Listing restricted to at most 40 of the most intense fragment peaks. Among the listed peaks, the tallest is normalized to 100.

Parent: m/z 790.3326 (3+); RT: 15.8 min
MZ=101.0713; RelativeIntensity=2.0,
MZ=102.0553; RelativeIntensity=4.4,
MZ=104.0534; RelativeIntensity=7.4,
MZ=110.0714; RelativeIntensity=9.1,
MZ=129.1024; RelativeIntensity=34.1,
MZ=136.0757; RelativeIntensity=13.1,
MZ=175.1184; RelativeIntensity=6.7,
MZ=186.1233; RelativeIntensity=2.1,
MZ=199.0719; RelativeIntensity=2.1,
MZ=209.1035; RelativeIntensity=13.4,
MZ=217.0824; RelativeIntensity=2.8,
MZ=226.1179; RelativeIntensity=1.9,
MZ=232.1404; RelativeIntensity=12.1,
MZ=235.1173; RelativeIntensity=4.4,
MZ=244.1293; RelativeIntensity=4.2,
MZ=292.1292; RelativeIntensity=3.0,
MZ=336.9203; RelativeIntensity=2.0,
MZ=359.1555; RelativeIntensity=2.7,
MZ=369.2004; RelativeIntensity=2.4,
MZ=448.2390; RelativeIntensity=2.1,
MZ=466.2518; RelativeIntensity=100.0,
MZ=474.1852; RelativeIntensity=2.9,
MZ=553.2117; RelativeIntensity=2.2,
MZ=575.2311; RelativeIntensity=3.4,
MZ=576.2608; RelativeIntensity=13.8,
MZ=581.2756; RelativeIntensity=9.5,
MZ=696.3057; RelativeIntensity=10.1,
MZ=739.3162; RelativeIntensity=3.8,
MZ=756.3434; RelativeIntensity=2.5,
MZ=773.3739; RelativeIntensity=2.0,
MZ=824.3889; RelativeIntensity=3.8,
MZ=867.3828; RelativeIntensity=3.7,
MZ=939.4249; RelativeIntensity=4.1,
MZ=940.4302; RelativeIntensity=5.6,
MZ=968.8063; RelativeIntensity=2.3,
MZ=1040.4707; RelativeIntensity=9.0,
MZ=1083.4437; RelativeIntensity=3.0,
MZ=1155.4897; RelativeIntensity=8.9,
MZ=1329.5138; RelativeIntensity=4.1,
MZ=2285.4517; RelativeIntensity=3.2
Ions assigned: 175.1184 (y1 +R), 232.1404 (y2 +G), 369.2004 (y3 +H), 466.2518 (y4 +P), 581.2756 (y5 +D), 696.3057 (y6 +D), 824.3889 (y7 +K), 939.4249 (y8 +D), 1040.4707 (y9 +T), 1155.4897 (y10 +D), 186.1233 (b2 +KG), 576.2608 (b6), 739.3162 (b7 +Y), 867.3828 (b8 +Q), 1083.4437 (b10 +ES), 1329.5138 (b12 +MD), 448.2390 (y4-H2O), 199.0719 (internal-TD-H2O), 217.0824 (internal-TD), 235.1173 (internal-PH), 244.1293 (internal-DK), 292.1292 (internal-YQ), 359.1555 (internal-DKD), 474.1852 (internal-DKDD), 101.0713 (imm Q), 102.0553 (imm E), 104.0534 (imm M), 110.0714 (imm H), 136.0757 (imm Y)
Match: KGSSTDYQESMDTDKDDPHGR
Estimated probability: 99%
Other possibilities: none
Formula: C94H145N29O41S
Mass error: -4.8 ppm
Intensity explained: 78%
Backbone bonds with an ion: 15 of 20
Source protein: Basic helix-loop-helix ARNT-like protein 1 (BMAL1, O00327)
Residues: 40-60
Order not fixed by the main ion series: K1-G2, S3-D6, E9-S10

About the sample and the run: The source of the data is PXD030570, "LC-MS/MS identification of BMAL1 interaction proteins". The analysed material came from Homo sapiens. Digestion was done with trypsin. MS2 spectra: HCD, acquired on Q Exactive.